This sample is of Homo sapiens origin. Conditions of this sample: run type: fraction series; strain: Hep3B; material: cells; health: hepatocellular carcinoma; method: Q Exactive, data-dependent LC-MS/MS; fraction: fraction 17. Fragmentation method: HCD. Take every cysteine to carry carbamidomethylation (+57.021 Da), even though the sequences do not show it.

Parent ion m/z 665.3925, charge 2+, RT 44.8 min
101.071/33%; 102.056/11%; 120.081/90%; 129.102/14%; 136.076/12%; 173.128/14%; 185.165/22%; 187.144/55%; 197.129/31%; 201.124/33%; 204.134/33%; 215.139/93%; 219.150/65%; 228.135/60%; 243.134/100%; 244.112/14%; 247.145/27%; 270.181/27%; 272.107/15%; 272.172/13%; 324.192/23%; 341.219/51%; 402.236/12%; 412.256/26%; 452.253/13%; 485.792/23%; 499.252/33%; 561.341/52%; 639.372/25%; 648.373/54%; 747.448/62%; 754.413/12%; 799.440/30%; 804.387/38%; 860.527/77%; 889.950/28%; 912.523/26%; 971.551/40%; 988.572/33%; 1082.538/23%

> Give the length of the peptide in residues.
Residues: 12.

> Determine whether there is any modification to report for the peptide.
None.

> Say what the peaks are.
y2 +GK 204.134, y5 +PFL 561.341, y6 +S 648.373, y7 +V 747.448, y8 +L 860.527, y9 +Q 988.572, b2 +EL 243.134, y1-H2O 129.102, y9-NH3 971.551, y9-H2O^2 485.792, b3-H2O 324.192, b4-H2O 452.253, a1 102.056, a2 215.139, int VQ 228.135, int LVQ 341.219, imm(Q) 101.071, imm(F) 120.081

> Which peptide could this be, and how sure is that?
ELVQLVSPFLGK 99%